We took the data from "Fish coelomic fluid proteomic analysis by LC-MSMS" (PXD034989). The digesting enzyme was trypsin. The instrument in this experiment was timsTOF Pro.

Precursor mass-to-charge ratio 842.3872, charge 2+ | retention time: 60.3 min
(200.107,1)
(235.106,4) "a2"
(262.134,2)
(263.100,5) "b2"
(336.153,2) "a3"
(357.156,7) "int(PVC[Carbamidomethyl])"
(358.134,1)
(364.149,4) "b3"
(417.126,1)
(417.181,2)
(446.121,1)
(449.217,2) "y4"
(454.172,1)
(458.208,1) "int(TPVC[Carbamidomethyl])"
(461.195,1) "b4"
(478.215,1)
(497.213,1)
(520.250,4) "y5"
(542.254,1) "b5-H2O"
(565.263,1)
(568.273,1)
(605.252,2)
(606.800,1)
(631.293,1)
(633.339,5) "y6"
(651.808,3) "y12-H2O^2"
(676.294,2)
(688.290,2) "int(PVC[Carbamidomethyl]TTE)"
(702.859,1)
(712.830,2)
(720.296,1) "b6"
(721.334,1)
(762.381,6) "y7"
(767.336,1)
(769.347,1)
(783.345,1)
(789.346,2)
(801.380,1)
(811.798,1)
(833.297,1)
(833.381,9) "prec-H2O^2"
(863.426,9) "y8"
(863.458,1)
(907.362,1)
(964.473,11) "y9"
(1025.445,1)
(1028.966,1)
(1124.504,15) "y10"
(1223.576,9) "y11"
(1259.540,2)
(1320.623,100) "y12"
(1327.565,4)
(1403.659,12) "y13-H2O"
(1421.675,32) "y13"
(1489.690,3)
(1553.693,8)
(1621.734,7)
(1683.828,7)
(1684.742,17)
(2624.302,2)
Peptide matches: {"DFTPVC[Carbamidomethyl]TTELAC[Carbamidomethyl]AAK": "near certain, 99%"}
Share of listed intensity explained: 73%
Neutral mass: 1682.760 Da
Order not shown by the fragments: D1-F2, C12-K15